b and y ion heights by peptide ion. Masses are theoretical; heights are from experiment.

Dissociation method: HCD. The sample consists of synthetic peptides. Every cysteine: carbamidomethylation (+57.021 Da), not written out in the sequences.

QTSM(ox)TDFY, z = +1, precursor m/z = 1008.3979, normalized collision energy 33
[182.081, 18] <y1>
[230.114, 100] <b2>
[317.146, 39] <b3>
[329.150, 71] <y2>
[464.181, 45] <b4>
[545.224, 16] <y4>
[680.256, 26] <b6>

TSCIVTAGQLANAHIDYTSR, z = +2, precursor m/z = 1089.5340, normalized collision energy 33
[175.119, 6] <y1>
[262.151, 9] <y2>
[349.118, 74] <b3>
[363.199, 32] <y3>
[462.202, 67] <b4>
[526.262, 100] <y4>
[561.270, 24] <b5>
[641.289, 65] <y5>
[723.360, 28] <y13++>
[733.355, 10] <b7>
[754.373, 40] <y6>
[809.403, 33] <y15++>
[858.937, 14] <y16++>
[891.432, 55] <y7>
[962.469, 45] <y8>
[995.494, 10] <y18++>
[1076.512, 51] <y9>
[1147.549, 73] <y10>
[1260.633, 68] <y11>
[1388.692, 27] <y12>
[1445.713, 93] <y13>
[1516.750, 41] <y14>
[1617.798, 50] <y15>

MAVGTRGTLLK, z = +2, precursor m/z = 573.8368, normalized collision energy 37
[147.113, 100] <y1>
[203.085, 100] <b2>
[260.197, 37] <y2>
[302.153, 8] <b3>
[359.175, 2] <b4>
[373.281, 4] <y3>
[387.700, 5] <b8++>
[423.264, 4] <y8++>
[472.798, 17] <y9++>
[508.317, 20] <y10++>
[531.350, 5] <y5>
[616.324, 6] <b6>
[673.345, 2] <b7>
[687.451, 3] <y6>
[774.393, 34] <b8>
[788.499, 8] <y7>
[845.520, 73] <y8>
[887.477, 91] <b9>
[944.589, 69] <y9>
[1000.561, 39] <b10>
[1015.626, 42] <y10>

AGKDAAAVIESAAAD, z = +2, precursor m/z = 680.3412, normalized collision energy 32
[134.045, 19] <y1>
[205.082, 56] <y2>
[257.161, 4] <b3>
[276.119, 16] <y3>
[342.687, 12] <b8++>
[347.156, 5] <y4>
[372.188, 11] <b4>
[399.229, 34] <b9++>
[434.188, 8] <y5>
[443.225, 18] <b5>
[463.751, 32] <b10++>
[507.267, 24] <b11++>
[514.262, 33] <b6>
[542.785, 9] <b12++>
[563.231, 5] <y6>
[578.304, 3] <b13++>
[585.299, 41] <b7>
[676.315, 5] <y7>
[684.367, 100] <b8>
[797.452, 34] <b9>
[926.494, 13] <b10>
[1013.526, 7] <b11>
[1084.563, 10] <b12>
[1155.600, 8] <b13>

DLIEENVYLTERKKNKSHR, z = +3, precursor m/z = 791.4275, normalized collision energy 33
[175.119, 24] <y1>
[229.118, 49] <b2>
[312.178, 2] <y2>
[342.202, 11] <b3>
[399.210, 3] <y3>
[471.245, 3] <b4>
[527.323, 8] <y8++>
[591.844, 3] <y9++>
[641.348, 4] <y5>
[642.368, 11] <y10++>
[698.910, 13] <y11++>
[780.442, 37] <y12++>
[829.976, 16] <y13++>
[886.998, 40] <y14++>
[897.538, 2] <y7>
[951.519, 52] <y15++>
[1016.040, 100] <y16++>
[1072.582, 36] <y17++>

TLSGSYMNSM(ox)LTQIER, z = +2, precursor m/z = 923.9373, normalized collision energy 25
[175.119, 25] <y1>
[215.139, 39] <b2>
[304.162, 41] <y2>
[417.246, 29] <y3>
[446.225, 15] <b5>
[545.304, 41] <y4>
[646.352, 63] <y5>
[701.329, 24] <y11++>
[759.436, 53] <y6>
[773.355, 15] <y13++>
[816.871, 100] <y14++>
[906.471, 15] <y7>
[993.503, 44] <y8>
[1088.439, 12] <b10>
[1107.546, 85] <y9>
[1238.587, 78] <y10>
[1401.650, 54] <y11>
[1488.682, 29] <y12>
[1545.704, 24] <y13>
[1632.736, 42] <y14>

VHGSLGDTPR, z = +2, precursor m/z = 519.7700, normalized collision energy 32
[175.119, 5] <y1>
[237.135, 57] <b2>
[272.172, 3] <y2>
[294.156, 8] <b3>
[373.219, 16] <y3>
[381.188, 3] <b4>
[470.236, 86] <y9++>
[488.246, 2] <y4>
[494.272, 1] <b5>
[545.268, 11] <y5>
[658.352, 7] <y6>
[666.321, 2] <b7>
[745.384, 13] <y7>
[802.405, 100] <y8>
[939.464, 1] <y9>

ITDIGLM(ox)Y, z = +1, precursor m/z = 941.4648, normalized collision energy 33
[182.081, 4] <y1>
[215.139, 11] <b2>
[329.117, 100] <y2>
[330.166, 39] <b3>
[442.201, 13] <y3>
[443.250, 6] <b4>
[499.222, 6] <y4>
[500.271, 44] <b5>
[612.306, 4] <y5>
[613.356, 10] <b6>
[760.391, 4] <b7>

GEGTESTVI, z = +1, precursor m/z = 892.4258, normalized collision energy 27
[187.071, 35] <b2>
[231.170, 22] <y2>
[244.093, 27] <b3>
[345.140, 54] <b4>
[474.183, 68] <b5>
[561.215, 35] <b6>
[662.263, 70] <b7>
[761.331, 100] <b8>